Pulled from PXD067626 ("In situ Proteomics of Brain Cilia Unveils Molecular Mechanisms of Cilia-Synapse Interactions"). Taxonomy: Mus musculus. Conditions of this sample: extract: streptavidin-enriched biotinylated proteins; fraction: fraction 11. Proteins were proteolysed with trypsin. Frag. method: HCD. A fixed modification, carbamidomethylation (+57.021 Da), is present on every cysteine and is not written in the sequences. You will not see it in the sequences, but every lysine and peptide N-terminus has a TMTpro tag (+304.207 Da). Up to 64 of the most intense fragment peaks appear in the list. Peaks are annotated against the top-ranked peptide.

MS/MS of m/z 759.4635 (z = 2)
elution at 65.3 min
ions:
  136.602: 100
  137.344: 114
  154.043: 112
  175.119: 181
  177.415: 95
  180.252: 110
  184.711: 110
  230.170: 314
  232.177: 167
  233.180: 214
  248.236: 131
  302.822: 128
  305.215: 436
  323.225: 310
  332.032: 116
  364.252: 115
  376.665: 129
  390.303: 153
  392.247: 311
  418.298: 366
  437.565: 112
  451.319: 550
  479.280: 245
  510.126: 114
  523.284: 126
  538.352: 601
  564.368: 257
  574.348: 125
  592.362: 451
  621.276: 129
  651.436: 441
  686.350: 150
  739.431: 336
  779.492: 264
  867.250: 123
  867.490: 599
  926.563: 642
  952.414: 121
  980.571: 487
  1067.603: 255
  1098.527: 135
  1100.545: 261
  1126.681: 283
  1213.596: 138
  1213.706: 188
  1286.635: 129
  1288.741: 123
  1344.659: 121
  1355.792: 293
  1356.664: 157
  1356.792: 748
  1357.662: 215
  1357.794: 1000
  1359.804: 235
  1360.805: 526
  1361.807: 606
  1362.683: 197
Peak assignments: y1 451.319 | y2 538.352 | y3 651.436 | y4 779.492 | y5 926.563 | y7 1126.681 | b1 392.247 | b2 479.280 | b3 592.362 | b4 739.431 | b5 867.490 | b6 980.571 | b7 1067.603 | b3-H2O 574.348 | a1 364.252 | a3 564.368 | cleaved tag 305.215
Sequences that fit: {"SSLFQISK": "50%", "SSIFQISK": "50%"}